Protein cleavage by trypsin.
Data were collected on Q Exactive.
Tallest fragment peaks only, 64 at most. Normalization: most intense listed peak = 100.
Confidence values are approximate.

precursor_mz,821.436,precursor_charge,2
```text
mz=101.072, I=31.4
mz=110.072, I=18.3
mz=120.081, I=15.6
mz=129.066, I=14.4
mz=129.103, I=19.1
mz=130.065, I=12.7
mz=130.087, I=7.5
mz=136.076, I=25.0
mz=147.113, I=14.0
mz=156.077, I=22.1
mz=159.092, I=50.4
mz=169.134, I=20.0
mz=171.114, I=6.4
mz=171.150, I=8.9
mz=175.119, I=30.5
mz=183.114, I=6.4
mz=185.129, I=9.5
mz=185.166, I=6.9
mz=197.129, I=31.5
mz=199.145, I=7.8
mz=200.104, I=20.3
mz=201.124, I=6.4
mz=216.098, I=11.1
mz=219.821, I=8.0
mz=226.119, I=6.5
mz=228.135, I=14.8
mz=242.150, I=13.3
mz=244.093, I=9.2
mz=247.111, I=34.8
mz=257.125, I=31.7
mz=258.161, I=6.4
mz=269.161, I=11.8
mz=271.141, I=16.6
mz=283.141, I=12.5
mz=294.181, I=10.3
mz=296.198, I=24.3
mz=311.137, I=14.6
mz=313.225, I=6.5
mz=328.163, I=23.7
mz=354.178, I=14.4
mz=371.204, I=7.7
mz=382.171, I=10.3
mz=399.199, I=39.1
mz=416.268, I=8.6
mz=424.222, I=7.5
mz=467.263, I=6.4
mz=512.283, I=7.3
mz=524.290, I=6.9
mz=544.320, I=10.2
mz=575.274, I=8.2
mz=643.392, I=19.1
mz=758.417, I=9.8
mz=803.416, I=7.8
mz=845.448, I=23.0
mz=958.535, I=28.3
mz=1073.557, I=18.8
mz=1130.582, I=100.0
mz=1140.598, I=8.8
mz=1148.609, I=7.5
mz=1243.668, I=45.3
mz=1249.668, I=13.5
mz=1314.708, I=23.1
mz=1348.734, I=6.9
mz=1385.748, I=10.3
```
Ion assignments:
  175.119 y1 +R
  416.268 y3 +QI
  544.320 y4 +Q
  643.392 y5 +V
  758.417 y6 +D
  845.448 y7 +S
  958.535 y8 +L
  1073.557 y9 +D
  1130.582 y10 +G
  1243.668 y11 +I
  1314.708 y12 +A
  1385.748 y13 +A
  129.066 b2 +GA
  257.125 b3 +Q
  328.163 b4 +A
  399.199 b5 +A
  512.283 b6 +I
  311.137 b4-17
  382.171 b5-17
  101.072 a2
  371.204 a5
  171.114 internal IG
  183.114 internal LS-18
  185.129 internal AI
  200.104 internal AQ
  201.124 internal LS
  228.135 internal VQ
  242.150 internal QI
  271.141 internal AQA
Hits:
  GAQAAIGDLSDVQQIR [99%]
PTMs: none
Calculated mass: 1640.8482 Da
Intensity explained: 55%
Bonds covered: 13 of 15
Neutral mass: 1640.857 Da
Order not fixed by the main ion series: G1-A2, Q14-I15